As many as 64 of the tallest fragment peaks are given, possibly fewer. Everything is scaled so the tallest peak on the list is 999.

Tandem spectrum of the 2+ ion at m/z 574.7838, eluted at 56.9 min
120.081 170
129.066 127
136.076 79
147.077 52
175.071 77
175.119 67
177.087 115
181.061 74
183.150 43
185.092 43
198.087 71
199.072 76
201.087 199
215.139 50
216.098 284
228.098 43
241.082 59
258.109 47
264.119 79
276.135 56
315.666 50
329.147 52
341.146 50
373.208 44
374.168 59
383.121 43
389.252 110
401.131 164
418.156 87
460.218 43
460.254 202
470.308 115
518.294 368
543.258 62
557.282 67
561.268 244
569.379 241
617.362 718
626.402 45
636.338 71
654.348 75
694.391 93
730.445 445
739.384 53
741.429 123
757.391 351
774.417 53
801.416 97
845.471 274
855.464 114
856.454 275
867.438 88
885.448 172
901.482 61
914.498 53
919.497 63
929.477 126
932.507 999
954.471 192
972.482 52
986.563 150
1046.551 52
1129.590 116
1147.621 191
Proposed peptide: SPFQTPVQSSA
Match probability: 0.99
Modifications: none
Calculated monoisotopic mass: 1147.5510 Da
Mass error: +1.8 ppm
Share of listed intensity explained: 19%
Bond coverage: 6 of 10
Observed mass: 1147.553 Da
Fragment annotation: 120.081 is imm(F); 177.087 is y(2); 185.092 is b(2); 264.119 is y(3); 374.168 is y(4)-H2O; 460.218 is b(4); 543.258 is b(5)-H2O; 561.268 is b(5); 739.384 is b(7)-H2O; 757.391 is b(7); 867.438 is b(8)-H2O; 885.448 is b(8); 954.471 is b(9)-H2O; 972.482 is b(9)
Another precursor seems to contribute: TNSDIVETLR, 2+, precursor 574.30. Ions: 175.119 is y(1); 216.098 is b(2); 389.252 is y(3); 418.156 is b(4); 518.294 is y(4); 617.362 is y(5); 730.445 is y(6); 845.471 is y(7); 932.507 is y(8); 1046.551 is y(9)

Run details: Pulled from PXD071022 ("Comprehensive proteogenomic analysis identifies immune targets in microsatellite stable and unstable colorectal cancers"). Taxonomy: Homo sapiens. Conditions of this sample: material: primary tumor tissue (colon); clinical group: colorectal adenocarcinoma; extract: HLA class I peptides (W6/32 immunoprecipitation). The samples were not digested with a protease. Source instrument: Orbitrap Ascend.